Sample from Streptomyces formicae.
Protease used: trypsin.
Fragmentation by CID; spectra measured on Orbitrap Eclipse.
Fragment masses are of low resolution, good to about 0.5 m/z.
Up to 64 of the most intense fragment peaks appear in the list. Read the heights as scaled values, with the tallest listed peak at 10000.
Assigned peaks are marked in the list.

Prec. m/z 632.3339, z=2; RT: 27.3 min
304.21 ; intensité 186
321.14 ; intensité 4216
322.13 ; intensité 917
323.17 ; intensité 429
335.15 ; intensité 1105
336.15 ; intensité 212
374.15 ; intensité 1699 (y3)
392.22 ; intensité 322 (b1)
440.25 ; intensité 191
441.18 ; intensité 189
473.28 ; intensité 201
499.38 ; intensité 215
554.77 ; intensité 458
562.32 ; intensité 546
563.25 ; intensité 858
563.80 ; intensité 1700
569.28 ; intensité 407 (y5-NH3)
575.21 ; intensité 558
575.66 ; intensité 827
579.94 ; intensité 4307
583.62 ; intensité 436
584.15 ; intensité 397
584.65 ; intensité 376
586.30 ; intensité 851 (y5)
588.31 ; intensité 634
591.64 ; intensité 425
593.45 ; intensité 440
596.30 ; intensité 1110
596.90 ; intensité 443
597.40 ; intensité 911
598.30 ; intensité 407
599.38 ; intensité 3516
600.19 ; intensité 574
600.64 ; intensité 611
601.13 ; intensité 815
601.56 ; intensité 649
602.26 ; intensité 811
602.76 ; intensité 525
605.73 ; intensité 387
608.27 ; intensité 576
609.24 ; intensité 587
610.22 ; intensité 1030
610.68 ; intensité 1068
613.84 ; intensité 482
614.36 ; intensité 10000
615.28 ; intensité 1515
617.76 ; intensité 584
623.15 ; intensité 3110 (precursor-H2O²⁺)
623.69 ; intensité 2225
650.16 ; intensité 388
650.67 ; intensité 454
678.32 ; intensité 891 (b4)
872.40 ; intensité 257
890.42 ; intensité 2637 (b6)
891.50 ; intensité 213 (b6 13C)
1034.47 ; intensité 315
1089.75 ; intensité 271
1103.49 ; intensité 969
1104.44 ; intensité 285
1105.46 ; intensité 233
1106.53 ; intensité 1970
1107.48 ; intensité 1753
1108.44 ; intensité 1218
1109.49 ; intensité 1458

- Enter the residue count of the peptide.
  9 amino acid residues.

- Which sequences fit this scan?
  (tmtpro)-SSQAPDQAR (high, 95%)

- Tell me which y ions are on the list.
  y3 and y5.

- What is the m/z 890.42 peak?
  The peak at m/z 890.42 belongs to b6, i.e. the first 6 residues (SSQAPD), charge 1+.

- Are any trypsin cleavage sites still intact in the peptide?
  No site was missed.

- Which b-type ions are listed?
  b1, b4 and b6.